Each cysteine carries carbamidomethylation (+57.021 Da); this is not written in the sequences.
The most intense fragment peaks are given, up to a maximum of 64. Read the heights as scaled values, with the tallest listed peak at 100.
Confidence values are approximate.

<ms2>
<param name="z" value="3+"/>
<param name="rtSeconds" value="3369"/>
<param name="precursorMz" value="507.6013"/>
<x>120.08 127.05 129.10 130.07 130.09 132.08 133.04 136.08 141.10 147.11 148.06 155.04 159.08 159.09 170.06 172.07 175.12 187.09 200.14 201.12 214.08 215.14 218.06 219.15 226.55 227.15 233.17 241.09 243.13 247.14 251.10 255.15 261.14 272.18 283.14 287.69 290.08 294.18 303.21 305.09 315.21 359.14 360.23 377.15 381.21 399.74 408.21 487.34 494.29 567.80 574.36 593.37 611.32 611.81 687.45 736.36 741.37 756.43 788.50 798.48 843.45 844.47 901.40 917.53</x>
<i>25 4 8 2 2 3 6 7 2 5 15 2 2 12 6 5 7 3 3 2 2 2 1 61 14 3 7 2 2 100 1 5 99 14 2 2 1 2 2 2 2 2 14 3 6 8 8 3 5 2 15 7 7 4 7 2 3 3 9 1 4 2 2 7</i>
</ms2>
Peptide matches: {"WISGCETLSALKR": "99%"}
Share of listed intensity explained: 17%
Protein: HD domain-containing protein (CBS1_04265, A0ABX5QRE7)
Precursor neutral mass: 1519.782 Da
Termini: one end was not made by the enzyme
Annotation: 574.36 y5, 272.18 a2, 159.09 Imm-W, 788.50 y7, 917.53 y8, 687.45 y6, 175.12 y1, 611.32 y11 2+, 133.04 Imm-C(cam), 487.34 y4, 200.14 y3-NH3 2+, 567.80 y10 2+, 287.69 y5 2+, 303.21 y2

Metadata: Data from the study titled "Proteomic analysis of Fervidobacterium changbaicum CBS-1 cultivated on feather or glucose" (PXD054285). The analysed material came from Fervidobacterium changbaicum. The proteins were cleaved with trypsin. MS used: Orbitrap Exploris 480.